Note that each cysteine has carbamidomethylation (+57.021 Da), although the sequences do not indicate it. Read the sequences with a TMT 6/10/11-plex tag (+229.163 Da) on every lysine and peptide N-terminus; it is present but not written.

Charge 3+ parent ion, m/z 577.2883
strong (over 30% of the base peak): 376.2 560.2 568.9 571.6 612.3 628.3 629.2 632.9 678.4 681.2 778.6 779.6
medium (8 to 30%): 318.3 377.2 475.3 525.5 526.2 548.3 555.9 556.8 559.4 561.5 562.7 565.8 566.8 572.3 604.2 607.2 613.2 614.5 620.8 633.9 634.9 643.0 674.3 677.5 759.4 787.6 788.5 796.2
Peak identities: 376.2: y1 | 475.3: y2 | 318.3: y3^2 | 525.5: y7^2 | 681.2: b4 | 548.3: b8^2 | 628.3: b9^2 | 571.6: prec-H2O^3 | 377.2: y1 13C
Peptide call: GYCAPGMECVK 0.95
Mods: only the fixed ones
Chemical formula: C68[13C]8H122N16[15N]2O21S3
Precursor mass error: +1.6 ppm
Intensity explained: 30%
Backbone bonds with an ion: 4 of 10
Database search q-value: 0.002
Protein: Insulin-like growth factor-binding protein 7 (IGFBP7, Q16270)
Location: 79-89
Taxon: Homo sapiens
Neutral mass: 1728.843 Da
Residues the ladder does not order: G1-A4, P5-E8

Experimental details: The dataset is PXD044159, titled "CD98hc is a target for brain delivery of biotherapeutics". Sample species: Homo sapiens. Digested with trypsin. Note that the data were acquired on Orbitrap Fusion with CID fragmentation. The fragment scans are low resolution (about ±0.5 m/z).